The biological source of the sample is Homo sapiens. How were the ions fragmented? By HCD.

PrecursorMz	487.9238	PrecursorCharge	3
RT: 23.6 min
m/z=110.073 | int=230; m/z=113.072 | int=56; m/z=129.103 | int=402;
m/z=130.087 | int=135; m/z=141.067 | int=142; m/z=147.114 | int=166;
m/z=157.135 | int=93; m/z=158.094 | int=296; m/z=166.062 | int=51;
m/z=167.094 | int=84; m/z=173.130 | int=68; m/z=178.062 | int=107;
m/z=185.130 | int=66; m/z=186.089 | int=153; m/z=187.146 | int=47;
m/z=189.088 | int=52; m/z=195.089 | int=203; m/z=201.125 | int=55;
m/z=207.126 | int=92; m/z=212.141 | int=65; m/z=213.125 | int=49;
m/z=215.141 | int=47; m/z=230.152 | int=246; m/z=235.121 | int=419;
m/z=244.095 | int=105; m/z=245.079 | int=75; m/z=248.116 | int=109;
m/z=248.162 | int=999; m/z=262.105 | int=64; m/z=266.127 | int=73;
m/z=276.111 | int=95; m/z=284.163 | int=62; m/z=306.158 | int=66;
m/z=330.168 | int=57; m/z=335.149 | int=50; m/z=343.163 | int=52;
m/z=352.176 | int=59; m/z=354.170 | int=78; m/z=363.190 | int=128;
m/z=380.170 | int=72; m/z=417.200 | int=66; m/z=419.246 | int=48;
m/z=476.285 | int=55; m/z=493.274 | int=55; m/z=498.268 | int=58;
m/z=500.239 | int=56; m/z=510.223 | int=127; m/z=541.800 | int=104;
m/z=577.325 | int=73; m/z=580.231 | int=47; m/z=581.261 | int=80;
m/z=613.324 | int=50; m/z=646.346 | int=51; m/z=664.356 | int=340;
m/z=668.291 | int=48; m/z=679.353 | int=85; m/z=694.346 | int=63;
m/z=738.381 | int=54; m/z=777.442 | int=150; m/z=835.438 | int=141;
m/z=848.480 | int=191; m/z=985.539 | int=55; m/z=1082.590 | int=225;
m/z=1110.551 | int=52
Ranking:
1. NAGHPHALSTLDTK	0.99
Formula: C62H100N20O21 | Theoretical neutral mass: 1460.7372 Da | Share of listed intensity explained: 74% | Taxon: Homo sapiens | Precursor neutral mass: 1460.750 Da
Peak labels:
m/z=110.073 | int=230 | label=immonium H; m/z=113.072 | int=56 | label=n/a; m/z=129.103 | int=402 | label=y1-18;
m/z=130.087 | int=135 | label=y1-17; m/z=141.067 | int=142 | label=n/a; m/z=147.114 | int=166 | label=y1;
m/z=157.135 | int=93 | label=int AL-28; m/z=158.094 | int=296 | label=a2; m/z=166.062 | int=51 | label=n/a;
m/z=167.094 | int=84 | label=int GH-28; m/z=173.130 | int=68 | label=int LS-28; m/z=178.062 | int=107 | label=n/a;
m/z=185.130 | int=66 | label=int AL; m/z=186.089 | int=153 | label=b2; m/z=187.146 | int=47 | label=int TL-28;
m/z=189.088 | int=52 | label=int ST; m/z=195.089 | int=203 | label=int GH; m/z=201.125 | int=55 | label=int LS;
m/z=207.126 | int=92 | label=int HP-28; m/z=212.141 | int=65 | label=n/a; m/z=213.125 | int=49 | label=n/a;
m/z=215.141 | int=47 | label=int TL; m/z=230.152 | int=246 | label=y2-18; m/z=235.121 | int=419 | label=int HP;
m/z=244.095 | int=105 | label=n/a; m/z=245.079 | int=75 | label=n/a; m/z=248.116 | int=109 | label=n/a;
m/z=248.162 | int=999 | label=y2; m/z=262.105 | int=64 | label=n/a; m/z=266.127 | int=73 | label=int AGH;
m/z=276.111 | int=95 | label=n/a; m/z=284.163 | int=62 | label=n/a; m/z=306.158 | int=66 | label=int PHA;
m/z=330.168 | int=57 | label=int TLD; m/z=335.149 | int=50 | label=n/a; m/z=343.163 | int=52 | label=b7^2+;
m/z=352.176 | int=59 | label=a4; m/z=354.170 | int=78 | label=n/a; m/z=363.190 | int=128 | label=y3;
m/z=380.170 | int=72 | label=b4; m/z=417.200 | int=66 | label=int STLD; m/z=419.246 | int=48 | label=int PHAL;
m/z=476.285 | int=55 | label=n/a; m/z=493.274 | int=55 | label=y9^2+; m/z=498.268 | int=58 | label=n/a;
m/z=500.239 | int=56 | label=n/a; m/z=510.223 | int=127 | label=n/a; m/z=541.800 | int=104 | label=y10^2+;
m/z=577.325 | int=73 | label=y5; m/z=580.231 | int=47 | label=n/a; m/z=581.261 | int=80 | label=n/a;
m/z=613.324 | int=50 | label=n/a; m/z=646.346 | int=51 | label=y6-18; m/z=664.356 | int=340 | label=y6;
m/z=668.291 | int=48 | label=b7-17; m/z=679.353 | int=85 | label=n/a; m/z=694.346 | int=63 | label=n/a;
m/z=738.381 | int=54 | label=n/a; m/z=777.442 | int=150 | label=y7; m/z=835.438 | int=141 | label=n/a;
m/z=848.480 | int=191 | label=y8; m/z=985.539 | int=55 | label=y9; m/z=1082.590 | int=225 | label=y10;
m/z=1110.551 | int=52 | label=n/a